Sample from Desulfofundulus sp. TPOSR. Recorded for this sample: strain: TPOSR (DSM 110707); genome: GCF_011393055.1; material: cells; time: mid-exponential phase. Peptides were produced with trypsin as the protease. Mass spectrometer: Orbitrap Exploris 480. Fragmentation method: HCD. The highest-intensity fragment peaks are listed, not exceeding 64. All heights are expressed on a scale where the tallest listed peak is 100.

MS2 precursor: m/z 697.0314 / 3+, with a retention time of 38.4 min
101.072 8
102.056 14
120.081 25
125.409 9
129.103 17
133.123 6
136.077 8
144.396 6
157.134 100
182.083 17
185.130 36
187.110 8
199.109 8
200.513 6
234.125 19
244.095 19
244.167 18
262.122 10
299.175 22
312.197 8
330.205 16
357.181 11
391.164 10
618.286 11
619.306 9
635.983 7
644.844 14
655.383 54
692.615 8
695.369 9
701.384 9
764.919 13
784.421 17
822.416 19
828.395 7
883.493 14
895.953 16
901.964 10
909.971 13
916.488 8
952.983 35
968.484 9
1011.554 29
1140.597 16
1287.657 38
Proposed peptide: AINFDQIFEGAVEPGKEPK
P(correct): 99%
Formula: C95H145N23O30 | Theoretical neutral mass: 2088.0528 Da | Share of listed intensity explained: 74% | Bond coverage: 12 of 18 | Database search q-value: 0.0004 | Protein: CO-methylating acetyl-CoA synthase (SAMN02745219_00980, A0A1M6DN89) | Specificity: one end was not made by the enzyme | Order taken from the database: A1-I2, Q6-I7, G10-A11, P14-K16, P18-K19
Annotated peaks:
Q immonium	101.07
E immonium	102.06
F immonium	120.08
y1-H2O	129.10
a2	157.13
b2	185.13
y3²⁺	187.11
NF-CO internal	234.13
DQ internal	244.10
y2	244.17
NF internal	262.12
b3	299.18
DQI internal	357.18
FDQ internal	391.16
y6	655.38
y14²⁺	764.92
y7	784.42
y15²⁺	822.42
y8	883.49
y16²⁺	895.95
y17²⁺	952.98
y10	1011.55
y11	1140.60
y12	1287.66